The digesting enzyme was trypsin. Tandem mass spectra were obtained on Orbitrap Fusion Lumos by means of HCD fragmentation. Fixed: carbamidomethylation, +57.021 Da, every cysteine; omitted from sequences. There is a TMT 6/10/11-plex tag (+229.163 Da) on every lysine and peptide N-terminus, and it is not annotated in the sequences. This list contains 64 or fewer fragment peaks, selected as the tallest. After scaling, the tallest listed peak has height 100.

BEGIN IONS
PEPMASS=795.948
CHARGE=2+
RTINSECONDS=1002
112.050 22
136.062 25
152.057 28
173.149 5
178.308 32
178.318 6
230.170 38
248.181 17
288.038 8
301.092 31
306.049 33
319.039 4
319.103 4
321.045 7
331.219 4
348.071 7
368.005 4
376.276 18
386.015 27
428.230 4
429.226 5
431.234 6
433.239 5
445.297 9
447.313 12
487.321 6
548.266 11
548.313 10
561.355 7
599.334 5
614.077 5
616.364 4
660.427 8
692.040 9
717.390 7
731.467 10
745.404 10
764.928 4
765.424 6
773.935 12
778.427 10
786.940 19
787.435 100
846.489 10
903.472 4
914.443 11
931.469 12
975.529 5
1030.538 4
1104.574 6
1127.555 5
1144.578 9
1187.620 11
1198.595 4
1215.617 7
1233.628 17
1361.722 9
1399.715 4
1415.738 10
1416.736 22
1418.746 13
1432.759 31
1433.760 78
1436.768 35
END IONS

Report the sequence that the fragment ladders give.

The precursor's neutral mass is 1589.881 Da, given m/z 795.948 and charge 2+.

In the y series, reading runs from the C-terminus and begins at water plus a proton (19.018):
y1 376.276: +357.258 = K(+229.16)
y2 447.313: +71.037 = A
y3 561.355: +114.042 = N
y4 660.427: +99.072 = V
y(n) 846.489: +186.062 = possibly W, or A + D, or E + G
y(n) 975.529: +129.040 = E
y(n) 1104.574: +129.045 = E
Delta (MH+ - last y): 486.31 = possibly R + T, after taking off the terminal +229.16

b ladder (N-terminus first), start = proton (1.007):
b1 331.219: +330.212 = T with the terminal +229.16
b2 487.321: +156.102 = R
b3 616.364: +129.043 = E
b4 745.404: +129.040 = E
b(n) 931.469: +186.065 = possibly W, or A + D, or E + G
b(n) 1030.538: +99.069 = V
b(n) 1144.578: +114.040 = N
b(n) 1215.617: +71.039 = A
From the last b ion to the whole peptide (MH+ - H2O): 357.26 = K(+229.16)

What the steps support is TREE<186.065>VNAK; they leave the rest open.

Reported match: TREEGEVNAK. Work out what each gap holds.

Gap 186.065 -> GE (186.064)
Calculated mass 1589.878 Da; observed 1589.881 Da.

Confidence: near certain
Ion assignments: {"intact tag": 230.170, "b1": 331.219, "y1": 376.276, "y2": 447.313, "b2": 487.321, "y3": 561.355, "b3-17": 599.334, "b3": 616.364, "y4": 660.427, "b4": 745.404, "precursor-18^2": 786.940, "precursor-17^2": 787.435, "y6": 846.489, "a6": 903.472, "b6-17": 914.443, "b6": 931.469, "y7": 975.529, "b7": 1030.538, "y8": 1104.574, "b8-17": 1127.555, "b8": 1144.578, "a9": 1187.620, "b9-17": 1198.595, "b9": 1215.617}